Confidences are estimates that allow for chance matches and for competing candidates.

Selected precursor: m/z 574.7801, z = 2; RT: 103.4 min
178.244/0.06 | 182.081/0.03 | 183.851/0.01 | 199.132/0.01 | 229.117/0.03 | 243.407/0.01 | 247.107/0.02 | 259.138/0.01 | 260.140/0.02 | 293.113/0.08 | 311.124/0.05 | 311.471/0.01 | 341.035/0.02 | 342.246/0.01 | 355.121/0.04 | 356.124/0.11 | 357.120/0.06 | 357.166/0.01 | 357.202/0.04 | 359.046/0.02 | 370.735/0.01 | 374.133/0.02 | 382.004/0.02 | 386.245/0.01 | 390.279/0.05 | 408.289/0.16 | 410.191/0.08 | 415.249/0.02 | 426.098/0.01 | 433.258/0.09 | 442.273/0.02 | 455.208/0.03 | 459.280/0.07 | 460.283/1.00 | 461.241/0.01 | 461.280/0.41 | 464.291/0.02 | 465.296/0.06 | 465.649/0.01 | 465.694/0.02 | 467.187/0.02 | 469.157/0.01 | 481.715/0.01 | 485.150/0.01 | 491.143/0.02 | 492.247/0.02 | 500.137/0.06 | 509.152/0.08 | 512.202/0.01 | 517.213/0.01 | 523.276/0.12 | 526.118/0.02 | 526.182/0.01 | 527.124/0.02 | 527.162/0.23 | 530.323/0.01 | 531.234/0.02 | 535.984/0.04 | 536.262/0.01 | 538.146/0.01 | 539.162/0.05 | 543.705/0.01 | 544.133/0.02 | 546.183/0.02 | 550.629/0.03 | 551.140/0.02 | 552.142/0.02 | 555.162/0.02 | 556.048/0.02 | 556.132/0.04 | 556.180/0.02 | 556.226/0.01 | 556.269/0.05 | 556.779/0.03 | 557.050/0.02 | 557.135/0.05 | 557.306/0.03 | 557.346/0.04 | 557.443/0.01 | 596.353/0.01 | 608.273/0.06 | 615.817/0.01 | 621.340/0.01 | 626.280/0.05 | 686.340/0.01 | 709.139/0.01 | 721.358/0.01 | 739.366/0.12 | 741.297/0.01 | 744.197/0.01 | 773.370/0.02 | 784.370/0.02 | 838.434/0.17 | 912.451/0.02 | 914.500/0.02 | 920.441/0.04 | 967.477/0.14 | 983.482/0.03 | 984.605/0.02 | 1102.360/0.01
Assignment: DIFSYLVEY
P(correct): 99%
Monoisotopic mass: 1147.5437 Da | Precursor mass error: +1.7 ppm | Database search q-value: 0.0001 | Protein: Serine/threonine-protein phosphatase 4 regulatory subunit 3A (PPP4R3A, Q6IN85) | Location: 383-391 | Taxon: Homo sapiens | Neutral mass: 1147.546 Da | Order not shown by the fragments: D1-I2
Ions assigned: 182.08 is y1 | 229.12 is b2 | 293.11 is y2-18 | 311.12 is y2 | 410.19 is y3 | 523.28 is y4 | 608.27 is b5-18 | 626.28 is b5 | 686.34 is y5 | 721.36 is b6-18 | 739.37 is b6 | 773.37 is y6 | 838.43 is b7 | 920.44 is y7 | 967.48 is b8

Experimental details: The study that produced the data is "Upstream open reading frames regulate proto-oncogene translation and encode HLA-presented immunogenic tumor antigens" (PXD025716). The biological source of the sample is Homo sapiens. Recorded for this sample: material: CD34-enriched hematopoietic progenitor cells from mobilized blood; clinical group: benign (no hematological malignancy); extract: HLA class I peptides (W6/32 immunoaffinity); method: nano-LC-MS/MS, Orbitrap Fusion Lumos, CID, positive. The samples were not digested with a protease. MS/MS fragmentation: CID.